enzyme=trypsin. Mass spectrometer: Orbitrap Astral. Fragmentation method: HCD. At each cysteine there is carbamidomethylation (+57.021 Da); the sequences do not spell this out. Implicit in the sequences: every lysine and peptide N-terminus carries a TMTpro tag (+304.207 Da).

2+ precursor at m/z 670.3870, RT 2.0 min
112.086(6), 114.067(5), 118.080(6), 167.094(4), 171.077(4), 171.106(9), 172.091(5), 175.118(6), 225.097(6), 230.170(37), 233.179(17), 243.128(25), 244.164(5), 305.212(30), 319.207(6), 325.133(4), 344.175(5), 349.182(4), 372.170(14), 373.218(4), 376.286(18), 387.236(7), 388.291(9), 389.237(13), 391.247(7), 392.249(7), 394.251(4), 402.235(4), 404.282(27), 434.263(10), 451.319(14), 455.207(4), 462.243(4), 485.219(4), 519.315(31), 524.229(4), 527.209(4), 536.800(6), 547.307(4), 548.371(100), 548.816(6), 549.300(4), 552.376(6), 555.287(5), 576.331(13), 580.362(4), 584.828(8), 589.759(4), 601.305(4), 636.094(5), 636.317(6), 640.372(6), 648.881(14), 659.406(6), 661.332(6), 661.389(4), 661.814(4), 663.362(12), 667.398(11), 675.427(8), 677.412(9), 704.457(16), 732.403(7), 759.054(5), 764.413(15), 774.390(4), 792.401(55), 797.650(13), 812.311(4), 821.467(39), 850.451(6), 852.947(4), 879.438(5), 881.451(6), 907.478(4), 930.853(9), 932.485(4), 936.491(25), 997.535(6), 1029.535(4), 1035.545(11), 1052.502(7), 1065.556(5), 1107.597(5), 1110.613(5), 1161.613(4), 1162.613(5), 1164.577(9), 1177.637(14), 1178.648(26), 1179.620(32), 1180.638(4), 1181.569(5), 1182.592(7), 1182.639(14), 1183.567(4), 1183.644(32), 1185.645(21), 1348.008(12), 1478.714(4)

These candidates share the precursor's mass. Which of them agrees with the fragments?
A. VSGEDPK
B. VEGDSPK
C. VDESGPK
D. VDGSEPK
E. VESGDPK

D (VDGSEPK).

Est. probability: 99%
Ion assignments: 305.21 [cleaved tag]; 376.29 [a1]; 402.24 [y5-H2O^2]; 404.28 [b1]; 451.32 [y1]; 548.37 [y2]; 576.33 [b3]; 659.41 [y3-H2O]; 661.39 [parent-H2O^2]; 663.36 [b4]; 677.41 [y3]; 764.41 [a5]; 774.39 [b5-H2O]; 792.40 [b5]; 821.47 [y5]; 936.49 [y6]